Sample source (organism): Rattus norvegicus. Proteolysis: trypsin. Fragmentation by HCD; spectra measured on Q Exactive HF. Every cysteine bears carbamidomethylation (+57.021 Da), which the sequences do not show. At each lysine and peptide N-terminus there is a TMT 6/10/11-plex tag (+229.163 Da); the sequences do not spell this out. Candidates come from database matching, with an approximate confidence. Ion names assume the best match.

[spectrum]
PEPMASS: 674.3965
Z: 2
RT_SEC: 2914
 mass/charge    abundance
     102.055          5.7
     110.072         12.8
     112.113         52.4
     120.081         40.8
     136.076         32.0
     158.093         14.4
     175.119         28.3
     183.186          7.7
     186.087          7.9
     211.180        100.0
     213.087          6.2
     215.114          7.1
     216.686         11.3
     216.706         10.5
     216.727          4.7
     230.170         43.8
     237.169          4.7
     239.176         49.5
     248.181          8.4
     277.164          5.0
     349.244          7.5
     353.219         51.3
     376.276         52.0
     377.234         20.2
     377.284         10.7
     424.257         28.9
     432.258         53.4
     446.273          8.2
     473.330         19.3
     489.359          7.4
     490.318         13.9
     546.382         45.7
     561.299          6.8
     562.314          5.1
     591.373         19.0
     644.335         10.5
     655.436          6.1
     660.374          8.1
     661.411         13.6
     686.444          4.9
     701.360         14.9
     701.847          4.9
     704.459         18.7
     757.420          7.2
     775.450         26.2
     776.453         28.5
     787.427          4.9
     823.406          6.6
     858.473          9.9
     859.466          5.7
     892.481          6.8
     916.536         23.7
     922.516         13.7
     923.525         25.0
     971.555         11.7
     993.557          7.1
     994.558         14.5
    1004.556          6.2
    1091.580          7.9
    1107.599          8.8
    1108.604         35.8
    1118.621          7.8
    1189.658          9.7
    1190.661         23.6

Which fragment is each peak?
y_1 at 175.12, y_4 at 432.26, y_6 at 644.34, y_7 at 757.42, y_8 at 858.47, y_9 at 971.56, b_1 at 377.23, b_2 at 490.32, b_3 at 591.37, b_4 at 704.46, b_6 at 916.54, y_1-NH3 at 158.09, y_2-NH3 at 215.11, b_4-H2O at 686.44, a_1 at 349.24, F immonium at 120.08, cleaved tag at 230.17

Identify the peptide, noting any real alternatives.
FLTLPDSLGR [99%]

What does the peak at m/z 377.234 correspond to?
m/z 377.234 represents b_1, namely the first residue (F), charge 1+.

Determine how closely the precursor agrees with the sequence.
The expected m/z is 674.3953, making the error +1.7 ppm.